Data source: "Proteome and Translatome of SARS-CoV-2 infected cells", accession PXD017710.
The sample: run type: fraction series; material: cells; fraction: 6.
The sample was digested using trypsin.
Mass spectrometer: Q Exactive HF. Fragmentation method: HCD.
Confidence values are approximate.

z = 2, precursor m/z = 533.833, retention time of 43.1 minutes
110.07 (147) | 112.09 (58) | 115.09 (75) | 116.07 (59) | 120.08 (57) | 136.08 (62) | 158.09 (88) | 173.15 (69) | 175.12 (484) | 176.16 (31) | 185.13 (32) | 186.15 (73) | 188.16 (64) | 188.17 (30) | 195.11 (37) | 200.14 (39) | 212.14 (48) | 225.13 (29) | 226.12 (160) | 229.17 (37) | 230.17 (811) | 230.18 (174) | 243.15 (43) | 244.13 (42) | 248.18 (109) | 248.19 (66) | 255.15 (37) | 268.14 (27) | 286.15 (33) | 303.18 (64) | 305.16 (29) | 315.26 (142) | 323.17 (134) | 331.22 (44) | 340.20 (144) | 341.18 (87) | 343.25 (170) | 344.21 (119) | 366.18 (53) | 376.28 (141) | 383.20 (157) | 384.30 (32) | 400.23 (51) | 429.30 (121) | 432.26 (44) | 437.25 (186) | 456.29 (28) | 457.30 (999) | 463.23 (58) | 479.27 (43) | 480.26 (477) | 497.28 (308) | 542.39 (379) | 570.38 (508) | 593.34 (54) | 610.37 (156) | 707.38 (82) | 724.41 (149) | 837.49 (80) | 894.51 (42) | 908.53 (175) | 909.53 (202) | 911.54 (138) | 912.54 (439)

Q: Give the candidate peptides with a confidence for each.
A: [+229.1629]-INIPPQR
P(correct): 0.99

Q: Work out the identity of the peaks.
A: 175.12 y1 +R | 303.18 y2 +Q | 400.23 y3 +P | 497.28 y4 +P | 610.37 y5 +I | 724.41 y6 +N | 343.25 b1 +[+229.1629]-I | 457.30 b2 +N | 570.38 b3 +I | 158.09 y1-17 | 286.15 y2-17 | 383.20 y3-17 | 479.27 y4-18 | 480.26 y4-17 | 593.34 y5-17 | 707.38 y6-17 | 315.26 a1 | 429.30 a2 | 542.39 a3 | 195.11 internal PP | 226.12 internal PQ | 323.17 internal PPQ | 112.09 Imm-R-17 | 230.17 tag ion

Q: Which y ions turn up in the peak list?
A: y1, y2, y3, y4, y5 and y6.

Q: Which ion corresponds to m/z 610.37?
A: Peak m/z 610.37 -> y5: the last 5 residues (IPPQR), charge 1+.

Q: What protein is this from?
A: Ras GTPase-activating protein-binding protein 1 (G3BP1, Q13283), residues 308 to 314.